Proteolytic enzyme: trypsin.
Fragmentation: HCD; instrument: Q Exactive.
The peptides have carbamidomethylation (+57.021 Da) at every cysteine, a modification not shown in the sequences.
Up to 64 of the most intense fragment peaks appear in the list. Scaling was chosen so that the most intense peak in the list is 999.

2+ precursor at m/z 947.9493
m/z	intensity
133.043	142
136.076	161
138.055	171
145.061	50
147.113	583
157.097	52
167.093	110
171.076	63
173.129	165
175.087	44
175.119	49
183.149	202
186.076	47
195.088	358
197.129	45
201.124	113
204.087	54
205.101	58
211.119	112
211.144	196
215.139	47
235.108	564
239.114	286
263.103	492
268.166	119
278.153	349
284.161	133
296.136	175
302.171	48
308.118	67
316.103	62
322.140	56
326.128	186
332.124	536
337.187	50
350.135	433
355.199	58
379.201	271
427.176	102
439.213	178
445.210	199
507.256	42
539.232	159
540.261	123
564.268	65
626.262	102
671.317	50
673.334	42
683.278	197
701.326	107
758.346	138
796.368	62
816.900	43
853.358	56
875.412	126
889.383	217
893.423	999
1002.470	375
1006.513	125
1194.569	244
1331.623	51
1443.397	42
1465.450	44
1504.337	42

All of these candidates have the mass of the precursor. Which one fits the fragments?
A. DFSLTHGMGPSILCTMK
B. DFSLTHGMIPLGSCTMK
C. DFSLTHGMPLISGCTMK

Answer: B

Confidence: near certain
Annotated peaks:
  133.043 imm C(cam)
  145.061 internal-GS
  147.113 y1
  167.093 internal-HG-CO
  173.129 internal-SL-CO
  183.149 internal-IP-CO
  195.088 internal-HG
  197.129 internal-LT-H2O
  201.124 internal-SL
  211.119 internal-TH-CO
  211.144 internal-IP
  215.139 internal-LT
  235.108 a2
  239.114 internal-TH
  263.103 b2
  268.166 internal-PLG
  278.153 y2
  284.161 internal-SLT-H2O
  296.136 internal-THG
  302.171 internal-SLT
  322.140 a3
  326.128 internal-HGM
  332.124 b3-H2O
  350.135 b3
  355.199 internal-PLGS
  379.201 y3
  427.176 internal-THGM
  439.213 internal-HGMI
  445.210 b4-H2O
  539.232 y4
  564.268 b5
  626.262 y5
  673.334 a6
  683.278 y6
  701.326 b6
  758.346 b7
  796.368 y7
  816.900 y15++
  875.412 y8-H2O
  889.383 b8
  893.423 y8
  1002.470 b9
  1006.513 y9
  1194.569 y11
  1331.623 y12